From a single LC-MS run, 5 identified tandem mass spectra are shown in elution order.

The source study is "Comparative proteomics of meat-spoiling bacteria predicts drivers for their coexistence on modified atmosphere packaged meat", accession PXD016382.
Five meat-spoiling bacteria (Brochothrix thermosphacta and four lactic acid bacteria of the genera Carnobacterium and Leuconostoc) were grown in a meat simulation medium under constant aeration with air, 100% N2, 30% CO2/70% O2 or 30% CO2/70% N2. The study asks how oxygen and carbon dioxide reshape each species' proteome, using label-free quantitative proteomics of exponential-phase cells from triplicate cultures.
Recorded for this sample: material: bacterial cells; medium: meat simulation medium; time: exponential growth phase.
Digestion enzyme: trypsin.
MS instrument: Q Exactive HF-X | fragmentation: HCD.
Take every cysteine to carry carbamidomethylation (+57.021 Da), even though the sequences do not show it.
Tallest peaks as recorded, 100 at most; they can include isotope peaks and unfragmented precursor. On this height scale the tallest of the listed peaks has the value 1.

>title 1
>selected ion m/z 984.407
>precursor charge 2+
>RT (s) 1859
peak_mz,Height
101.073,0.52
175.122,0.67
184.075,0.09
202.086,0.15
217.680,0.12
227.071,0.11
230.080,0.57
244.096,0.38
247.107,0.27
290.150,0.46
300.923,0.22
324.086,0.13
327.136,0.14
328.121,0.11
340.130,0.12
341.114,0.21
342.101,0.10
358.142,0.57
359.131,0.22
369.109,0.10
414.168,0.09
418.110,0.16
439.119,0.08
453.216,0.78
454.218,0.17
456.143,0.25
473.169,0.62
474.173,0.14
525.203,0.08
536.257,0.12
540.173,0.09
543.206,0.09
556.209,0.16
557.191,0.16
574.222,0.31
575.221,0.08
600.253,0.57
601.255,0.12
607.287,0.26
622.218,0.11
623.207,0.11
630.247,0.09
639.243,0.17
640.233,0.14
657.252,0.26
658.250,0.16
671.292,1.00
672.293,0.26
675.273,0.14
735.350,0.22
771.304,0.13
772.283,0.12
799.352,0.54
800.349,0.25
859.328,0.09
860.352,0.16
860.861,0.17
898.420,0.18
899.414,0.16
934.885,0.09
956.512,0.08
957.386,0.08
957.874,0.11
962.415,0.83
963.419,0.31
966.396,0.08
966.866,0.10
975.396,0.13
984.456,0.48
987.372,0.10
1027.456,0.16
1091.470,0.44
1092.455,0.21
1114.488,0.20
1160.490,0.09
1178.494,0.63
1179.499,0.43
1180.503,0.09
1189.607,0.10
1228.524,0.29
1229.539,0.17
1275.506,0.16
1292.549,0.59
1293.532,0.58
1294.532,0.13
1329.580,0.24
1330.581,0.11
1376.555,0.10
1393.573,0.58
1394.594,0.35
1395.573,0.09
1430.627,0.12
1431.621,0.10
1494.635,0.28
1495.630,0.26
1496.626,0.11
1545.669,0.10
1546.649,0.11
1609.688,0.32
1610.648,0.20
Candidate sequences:
1) NDQDTTNSEYQAM(ox)YDR with an M+1 precursor (prob. 99%)
Elemental formula: C78H115N23O35S
Source protein: Oligopeptidase F (pepF, A0AAW9K0X3)
Annotation: y1 175.12; y2 290.15; y3 453.22; y4 600.25; y5 671.29; y6 799.35; y7 962.42; y8 1091.47; y9 1178.49; y10 1292.55; y12 1494.64; b2 230.08; b3 358.14; b4 473.17; b5 574.22; b6 675.27; y4-CH4SO 536.26; y6-CH4SO 735.35; y7-CH4SO 898.42; y8-CH4SO 1027.46; y9-CH4SO 1114.49; y9-H2O 1160.49; y10-NH3 1275.51; y11-NH3 1376.56; y13-CH4SO 1545.67; b3-H2O 340.13; b3-NH3 341.11; b4-NH3 456.14; b5-H2O 556.21; b5-NH3 557.19; b6-H2O 657.25; b7-H2O 771.30; b7-NH3 772.28; b9-H2O 987.37; a2 202.09; p-NH3++ 975.40; internal-DQ 244.10; imm Q 101.07; y3 isotope 454.22; b4 isotope 474.17; b5 isotope 575.22; y4 isotope 601.26; b6-H2O isotope 658.25; y5 isotope 672.29; y6 isotope 800.35; y7 isotope 963.42; y9 isotope 1179.50; y9 2nd isotope 1180.50; y12 isotope 1495.63; y12 2nd isotope 1496.63

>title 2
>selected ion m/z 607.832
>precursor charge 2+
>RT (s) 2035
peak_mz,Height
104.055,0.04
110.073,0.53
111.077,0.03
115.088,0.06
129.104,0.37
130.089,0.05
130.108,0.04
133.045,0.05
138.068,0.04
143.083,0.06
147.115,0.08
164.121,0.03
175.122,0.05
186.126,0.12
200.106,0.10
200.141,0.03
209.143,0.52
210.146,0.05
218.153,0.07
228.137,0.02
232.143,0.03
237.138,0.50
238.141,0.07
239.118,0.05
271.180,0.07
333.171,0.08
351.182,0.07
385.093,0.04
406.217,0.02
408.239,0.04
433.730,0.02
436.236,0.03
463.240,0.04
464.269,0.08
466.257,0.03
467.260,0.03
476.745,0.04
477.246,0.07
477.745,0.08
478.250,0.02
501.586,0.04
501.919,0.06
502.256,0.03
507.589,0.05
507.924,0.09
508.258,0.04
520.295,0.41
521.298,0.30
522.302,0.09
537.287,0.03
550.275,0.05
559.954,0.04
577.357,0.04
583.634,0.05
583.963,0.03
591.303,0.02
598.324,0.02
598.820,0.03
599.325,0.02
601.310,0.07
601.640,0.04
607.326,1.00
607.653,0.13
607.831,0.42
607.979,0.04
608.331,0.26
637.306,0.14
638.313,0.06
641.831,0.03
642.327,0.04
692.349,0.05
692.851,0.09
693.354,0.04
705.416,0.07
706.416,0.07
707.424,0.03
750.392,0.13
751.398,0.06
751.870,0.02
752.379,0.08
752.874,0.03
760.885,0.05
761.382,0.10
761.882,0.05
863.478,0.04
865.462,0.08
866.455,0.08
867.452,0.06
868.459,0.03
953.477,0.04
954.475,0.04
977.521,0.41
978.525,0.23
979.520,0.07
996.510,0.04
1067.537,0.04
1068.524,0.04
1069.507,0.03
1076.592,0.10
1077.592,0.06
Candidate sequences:
1) HVNIISSGGMAK with an M+1 precursor (prob. 99%)
Elemental formula: C51H88N16O16S
Source protein: S4 domain-containing protein YaaA (yaaA, A0AAW9JVV7)
Annotation: y1 147.12; y2 218.15; y4 406.22; y5 463.24; y6 550.28; y7 637.31; y8 750.39; y9 863.48; y10 977.52; y11 1076.59; b2 237.14; b3 351.18; b4 464.27; b5 577.36; b9 865.46; b10 996.51; b11 1067.54; y1-H2O 129.10; y1-NH3 130.09; y2-H2O 200.14; b3-H2O 333.17; a2 209.14; p-H2O++ 598.32; p-NH3++ 598.82; p++ 607.33; internal-NI 228.14; imm M 104.06; imm H 110.07; imm H isotope 111.08; y1-H2O isotope 130.11; a2 isotope 210.15; b2 isotope 238.14; p-NH3++ isotope 599.33; p++ isotope 607.83; p++ 2nd isotope 608.33; y7 isotope 638.31; y8 isotope 751.40; y10 isotope 978.53; y10 2nd isotope 979.52; y11 isotope 1077.59

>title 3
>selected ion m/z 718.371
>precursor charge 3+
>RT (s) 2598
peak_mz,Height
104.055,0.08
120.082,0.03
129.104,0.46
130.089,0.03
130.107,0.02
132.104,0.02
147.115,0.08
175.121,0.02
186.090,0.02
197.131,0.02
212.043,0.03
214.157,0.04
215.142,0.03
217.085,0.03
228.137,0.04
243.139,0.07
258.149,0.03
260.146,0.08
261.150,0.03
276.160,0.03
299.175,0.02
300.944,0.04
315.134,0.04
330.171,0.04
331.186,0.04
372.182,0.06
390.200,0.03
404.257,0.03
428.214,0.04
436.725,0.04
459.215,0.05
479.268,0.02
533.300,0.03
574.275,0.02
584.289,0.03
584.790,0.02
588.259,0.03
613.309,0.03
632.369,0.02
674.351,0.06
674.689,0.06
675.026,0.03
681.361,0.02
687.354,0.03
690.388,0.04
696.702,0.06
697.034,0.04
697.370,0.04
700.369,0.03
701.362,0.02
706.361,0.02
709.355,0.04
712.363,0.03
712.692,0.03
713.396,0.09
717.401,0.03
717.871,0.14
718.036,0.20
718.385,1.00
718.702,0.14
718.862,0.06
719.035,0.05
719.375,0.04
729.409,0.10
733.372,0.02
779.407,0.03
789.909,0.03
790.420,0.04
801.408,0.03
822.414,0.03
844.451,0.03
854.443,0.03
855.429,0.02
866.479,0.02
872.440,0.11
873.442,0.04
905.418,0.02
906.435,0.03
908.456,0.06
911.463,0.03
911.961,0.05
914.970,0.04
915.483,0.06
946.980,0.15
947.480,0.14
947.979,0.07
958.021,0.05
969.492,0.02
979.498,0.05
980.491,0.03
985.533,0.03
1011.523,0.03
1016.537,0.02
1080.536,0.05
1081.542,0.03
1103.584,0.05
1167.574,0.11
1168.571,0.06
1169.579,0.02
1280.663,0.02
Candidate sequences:
1) MKANELNALSTAEM(ox)VEKEK with an M+1 precursor (prob. 99%)
Elemental formula: C89H154N24O33S2
Source protein: Large ribosomal subunit protein uL29 (rpmC, A0AAW9K7R5)
Annotation: y1 147.12; y2 276.16; y3 404.26; y4 533.30; y5 632.37; y6 779.41; y7 908.46; y8 979.50; y9 1080.54; y10 1167.57; y10++ 584.29; y11 1280.66; y13++ 733.37; y14++ 789.91; y15++ 854.44; y16++ 911.46; y17++ 946.98; y18+++ 674.35; b2 260.15; b3 331.19; b5 574.28; b6 687.35; b7 801.41; b8 872.44; b8++ 436.73; b9 985.53; y1-H2O 129.10; y1-NH3 130.09; y2-H2O 258.15; y9-CH4SO 1016.54; b8-NH3++ 428.21; a8 844.45; p-CH4SO+++ 696.70; p-NH3+++ 712.36; p+++ 718.04; internal-LNA 299.18; internal-ANE 315.13; imm M 104.06; y1-H2O isotope 130.11; b2 isotope 261.15; y10++ isotope 584.79; y18+++ isotope 674.69; y18+++ 2nd isotope 675.03; p-CH4SO+++ isotope 697.03; p-CH4SO+++ 2nd isotope 697.37; p-NH3+++ isotope 712.69; b8 isotope 873.44; y16++ isotope 911.96; y17++ isotope 947.48; y17++ 2nd isotope 947.98; y9 isotope 1081.54; y10 isotope 1168.57; y10 2nd isotope 1169.58

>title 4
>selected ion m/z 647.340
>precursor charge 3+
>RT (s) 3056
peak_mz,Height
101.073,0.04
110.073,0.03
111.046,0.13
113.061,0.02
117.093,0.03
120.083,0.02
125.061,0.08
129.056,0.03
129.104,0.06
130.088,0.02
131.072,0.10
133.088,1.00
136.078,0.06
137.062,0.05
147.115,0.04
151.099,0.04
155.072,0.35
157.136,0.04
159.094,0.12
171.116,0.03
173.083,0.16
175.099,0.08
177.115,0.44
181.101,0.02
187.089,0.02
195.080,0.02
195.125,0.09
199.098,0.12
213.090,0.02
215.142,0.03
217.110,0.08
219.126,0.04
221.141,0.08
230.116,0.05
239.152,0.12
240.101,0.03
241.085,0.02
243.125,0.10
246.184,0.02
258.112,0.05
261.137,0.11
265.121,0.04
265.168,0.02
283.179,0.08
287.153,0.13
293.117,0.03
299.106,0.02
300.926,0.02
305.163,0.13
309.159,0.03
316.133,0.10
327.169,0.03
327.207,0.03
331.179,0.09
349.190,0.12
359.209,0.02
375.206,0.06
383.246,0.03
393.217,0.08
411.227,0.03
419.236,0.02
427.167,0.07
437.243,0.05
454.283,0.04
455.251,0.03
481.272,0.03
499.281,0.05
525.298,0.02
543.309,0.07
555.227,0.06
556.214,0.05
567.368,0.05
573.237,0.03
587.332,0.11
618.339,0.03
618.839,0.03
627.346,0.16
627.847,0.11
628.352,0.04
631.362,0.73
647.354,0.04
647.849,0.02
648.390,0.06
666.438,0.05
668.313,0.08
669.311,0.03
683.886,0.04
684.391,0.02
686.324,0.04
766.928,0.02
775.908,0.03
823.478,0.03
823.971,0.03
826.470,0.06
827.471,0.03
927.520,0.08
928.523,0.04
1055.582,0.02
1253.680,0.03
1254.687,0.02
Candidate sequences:
1) QEWEIPTQTCVLAHVK with an M+1 precursor (prob. 99%)
Elemental formula: C86H135N23O26S
Source protein: Ethanolamine ammonia-lyase large subunit (eutB, A0AAW9JR96)
Annotation: y1 147.12; y2 246.18; y3 383.25; y4 454.28; y5 567.37; y6 666.44; y7 826.47; y8 927.52; y9 1055.58; y11 1253.68; y11++ 627.35; y12++ 683.89; b2 258.11; b4 573.24; b5 686.32; y1-H2O 129.10; y1-NH3 130.09; y11-H2O++ 618.34; b2-H2O 240.10; b2-NH3 241.09; b3-NH3 427.17; b4-H2O 555.23; b4-NH3 556.21; b5-H2O 668.31; a1 101.07; a2 230.12; internal-PTQ-H2O 309.16; internal-PTQ 327.17; imm H 110.07; imm W 159.09; y11-H2O++ isotope 618.84; y11++ isotope 627.85; y11++ 2nd isotope 628.35; b5-H2O isotope 669.31; y12++ isotope 684.39; y7 isotope 827.47; y8 isotope 928.52; y11 isotope 1254.69

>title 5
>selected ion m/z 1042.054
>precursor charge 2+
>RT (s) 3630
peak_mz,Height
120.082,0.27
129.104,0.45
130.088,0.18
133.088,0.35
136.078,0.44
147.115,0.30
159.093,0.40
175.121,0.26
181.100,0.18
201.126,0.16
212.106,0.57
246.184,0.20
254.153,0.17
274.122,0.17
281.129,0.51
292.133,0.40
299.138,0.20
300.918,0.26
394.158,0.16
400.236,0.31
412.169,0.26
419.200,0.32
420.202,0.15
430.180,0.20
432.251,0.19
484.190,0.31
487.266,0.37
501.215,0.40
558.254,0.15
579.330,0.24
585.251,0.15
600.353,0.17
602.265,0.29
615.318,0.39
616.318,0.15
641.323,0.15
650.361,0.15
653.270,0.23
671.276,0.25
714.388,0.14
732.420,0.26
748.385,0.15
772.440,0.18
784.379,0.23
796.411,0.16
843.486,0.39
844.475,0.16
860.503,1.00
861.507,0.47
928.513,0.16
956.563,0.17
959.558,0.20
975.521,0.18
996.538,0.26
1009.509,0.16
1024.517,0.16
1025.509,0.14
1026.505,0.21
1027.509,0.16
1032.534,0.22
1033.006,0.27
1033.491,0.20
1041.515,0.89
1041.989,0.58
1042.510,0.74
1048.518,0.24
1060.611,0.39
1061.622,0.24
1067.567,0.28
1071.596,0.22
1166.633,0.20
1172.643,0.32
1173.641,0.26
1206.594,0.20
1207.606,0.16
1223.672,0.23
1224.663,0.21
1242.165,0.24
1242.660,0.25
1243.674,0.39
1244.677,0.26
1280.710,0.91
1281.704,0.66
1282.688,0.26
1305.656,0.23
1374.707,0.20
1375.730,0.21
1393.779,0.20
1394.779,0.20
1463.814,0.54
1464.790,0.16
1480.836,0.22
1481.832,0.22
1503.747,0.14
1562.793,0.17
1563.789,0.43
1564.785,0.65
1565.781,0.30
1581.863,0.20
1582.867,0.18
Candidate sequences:
1) NPSMATSIGYTVPLAFADVK with an M+1 precursor (prob. 99%)
Elemental formula: C94H148N22O29S
Source protein: YfhO family protein (RAK27_02360, A0AAW9JZC3)
Annotation: y1 147.12; y2 246.18; y4 432.25; y5 579.33; y6 650.36; y8 860.50; y9 959.56; y10 1060.61; y11 1223.67; y12 1280.71; y13 1393.78; y14 1480.84; y15 1581.86; b2 212.11; b3 299.14; b4 430.18; b5 501.22; b6 602.27; b15 1503.75; y1-H2O 129.10; y1-NH3 130.09; y14-NH3 1463.81; y19-H2O++ 975.52; b3-H2O 281.13; b4-H2O 412.17; b5-NH3 484.19; b7-H2O 671.28; b8-H2O 784.38; p-H2O++ 1032.53; p-NH3++ 1033.01; internal-PLAFAD 615.32; imm F 120.08; imm Y 136.08; internal-PLAFAD isotope 616.32; y8 isotope 861.51; y10 isotope 1061.62; y12 isotope 1281.70; y13 isotope 1394.78; y14 isotope 1481.83; y15 isotope 1582.87